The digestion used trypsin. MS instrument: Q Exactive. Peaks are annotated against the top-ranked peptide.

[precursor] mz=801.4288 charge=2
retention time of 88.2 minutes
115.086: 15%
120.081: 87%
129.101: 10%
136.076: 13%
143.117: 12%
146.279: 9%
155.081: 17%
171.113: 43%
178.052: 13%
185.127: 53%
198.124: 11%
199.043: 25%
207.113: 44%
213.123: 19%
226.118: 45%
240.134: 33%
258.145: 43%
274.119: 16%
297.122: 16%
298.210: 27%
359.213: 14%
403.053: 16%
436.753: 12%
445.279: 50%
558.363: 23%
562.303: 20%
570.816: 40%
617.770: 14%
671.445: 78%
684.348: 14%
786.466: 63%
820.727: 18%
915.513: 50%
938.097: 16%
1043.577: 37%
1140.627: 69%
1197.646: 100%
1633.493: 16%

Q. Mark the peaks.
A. y1 (185.127), y2 (298.210), y3 (445.279), y4 (558.363), y5 (671.445), y6 (786.466), y7 (915.513), y8 (1043.577), y9 (1140.627), y9(2+) (570.816), y10 (1197.646), b2 (171.113), b3 (258.145), y9-17(2+) (562.303), b3-18 (240.134), a2 (143.117), int GP (155.081), int PQ-28 (198.124), int PQ (226.118), imm(F) (120.081)

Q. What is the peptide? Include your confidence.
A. IGSFGPQEDLLFLR[Label:13C(6)15N(4)]
Conf.: near certain
Alternative assignments: n/a

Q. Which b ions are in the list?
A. b2 and b3.

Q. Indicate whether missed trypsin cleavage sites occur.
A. No, none.

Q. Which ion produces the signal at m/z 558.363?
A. The peak at m/z 558.363 is y4: the last 4 residues (LFLR), charge 1+.